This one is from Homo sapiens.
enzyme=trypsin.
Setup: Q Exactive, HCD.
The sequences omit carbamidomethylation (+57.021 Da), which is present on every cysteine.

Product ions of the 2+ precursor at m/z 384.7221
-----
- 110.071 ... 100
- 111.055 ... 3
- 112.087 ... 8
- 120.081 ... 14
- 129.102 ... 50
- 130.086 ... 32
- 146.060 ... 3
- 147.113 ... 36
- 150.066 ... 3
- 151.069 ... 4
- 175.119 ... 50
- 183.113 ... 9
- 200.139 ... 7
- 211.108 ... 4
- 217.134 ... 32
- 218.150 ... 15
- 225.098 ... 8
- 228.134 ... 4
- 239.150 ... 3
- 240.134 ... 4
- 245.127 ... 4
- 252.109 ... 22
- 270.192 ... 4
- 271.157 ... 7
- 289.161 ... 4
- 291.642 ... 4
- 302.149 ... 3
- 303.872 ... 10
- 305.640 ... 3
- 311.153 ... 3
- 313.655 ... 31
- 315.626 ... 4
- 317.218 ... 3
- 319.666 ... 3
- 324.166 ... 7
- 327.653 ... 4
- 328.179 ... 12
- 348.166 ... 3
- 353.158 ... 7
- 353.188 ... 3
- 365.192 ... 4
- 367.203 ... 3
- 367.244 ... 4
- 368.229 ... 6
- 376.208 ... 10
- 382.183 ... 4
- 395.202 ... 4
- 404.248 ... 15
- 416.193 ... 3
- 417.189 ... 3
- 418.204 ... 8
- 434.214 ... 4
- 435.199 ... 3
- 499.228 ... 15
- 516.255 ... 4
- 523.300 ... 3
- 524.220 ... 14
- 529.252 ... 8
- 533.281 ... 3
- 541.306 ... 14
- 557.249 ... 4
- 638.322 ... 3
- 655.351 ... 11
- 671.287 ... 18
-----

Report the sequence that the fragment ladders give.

With m/z 384.7221 and charge 2+, the precursor has a neutral mass of 767.430 Da.

y ladder, starting at 19.018 for water plus a proton, read from the C-terminus:
y1 147.113: +128.095 = K
y2 218.150: +71.037 = A
y3 317.218: +99.068 = V
y4 404.248: +87.030 = S
y5 541.306: +137.058 = H
y6 655.351: +114.045 = N
Remaining mass between the last y ion and MH+: 113.09 = L/I

b ions, from the N-terminus, starting at a proton (1.007):
b2 228.134: +227.127 = a gap that fits A + R, or L/I + N, or Q + V (order open)
b3 365.192: +137.058 = H

So the match is LNHSVAK, and its mass works out to 767.429 Da. The mass differences alone cannot distinguish L from I.

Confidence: 0.99
Interpreted peaks:
- y1, 147.113
- y2, 218.150
- y3, 317.218
- y4, 404.248
- y5, 541.306
- y5++, 271.157
- y6, 655.351
- y6++, 328.179
- b2, 228.134
- b3, 365.192
- y1-H2O, 129.102
- y1-NH3, 130.086
- y5-H2O, 523.300
- y6-NH3, 638.322
- y6-NH3++, 319.666
- b2-NH3, 211.108
- b3-NH3, 348.166
- b4-H2O, 434.214
- b4-NH3, 435.199
- b5-H2O, 533.281
- a2, 200.139
- precursor-NH3++, 376.208
- int(HS), 225.098
- int(NH), 252.109
- int(HSV), 324.166
- int(HSVA), 395.202
- immonium H, 110.071